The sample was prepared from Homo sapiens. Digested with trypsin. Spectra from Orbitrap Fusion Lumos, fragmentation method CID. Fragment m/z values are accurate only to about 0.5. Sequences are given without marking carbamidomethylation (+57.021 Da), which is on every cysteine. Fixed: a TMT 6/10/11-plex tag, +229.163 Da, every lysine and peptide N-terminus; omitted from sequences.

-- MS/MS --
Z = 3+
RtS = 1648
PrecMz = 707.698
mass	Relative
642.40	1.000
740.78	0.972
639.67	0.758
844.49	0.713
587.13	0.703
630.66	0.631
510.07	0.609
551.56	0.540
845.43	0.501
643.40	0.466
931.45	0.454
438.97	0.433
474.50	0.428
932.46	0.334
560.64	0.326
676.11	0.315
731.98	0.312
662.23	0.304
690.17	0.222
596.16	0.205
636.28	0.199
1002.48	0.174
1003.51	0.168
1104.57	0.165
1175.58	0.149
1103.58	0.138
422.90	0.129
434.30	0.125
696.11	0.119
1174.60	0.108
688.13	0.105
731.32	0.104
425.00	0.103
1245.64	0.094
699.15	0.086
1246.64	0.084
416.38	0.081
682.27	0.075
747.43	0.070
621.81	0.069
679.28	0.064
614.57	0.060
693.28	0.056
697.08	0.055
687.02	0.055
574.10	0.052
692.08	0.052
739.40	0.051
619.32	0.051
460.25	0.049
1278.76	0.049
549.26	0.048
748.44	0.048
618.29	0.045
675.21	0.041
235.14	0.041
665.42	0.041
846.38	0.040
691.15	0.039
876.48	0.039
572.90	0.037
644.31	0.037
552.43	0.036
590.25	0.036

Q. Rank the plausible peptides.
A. SVPEPHAATASPPTDGTTR (firm)

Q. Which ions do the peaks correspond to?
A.
434.30,y(4)
549.26,y(5) +D
747.43,y(7) +PT
422.90,y(8)++ +P
931.45,y(9) +S
1002.48,y(10) +A
1103.58,y(11) +T
1174.60,y(12) +A
1245.64,y(13) +A
692.08,y(14)++ +H
740.78,y(15)++ +P
416.38,b(2) +SV
642.40,b(4) +PE
739.40,b(5) +P
876.48,b(6) +H
438.97,b(6)++
474.50,b(7)++ +A
510.07,b(8)++ +A
560.64,b(9)++ +T
596.16,b(10)++ +A
639.67,b(11)++ +S
688.13,b(12)++ +P
731.32,y(15)-H2O++
844.49,y(8) or b(15)++
643.40,b(4) M+1
932.46,y(9) M+1
1246.64,y(13) M+1

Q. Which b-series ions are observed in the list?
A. b2, b4, b5, b6, b7, b8, b9, b10, b11 and b12.

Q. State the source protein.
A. Microtubule-associated protein 1A (MAP1A, P78559), residues 1254 to 1272.

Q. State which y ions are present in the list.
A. y4, y5, y7, y8, y9, y10, y11, y12, y13, y14 and y15.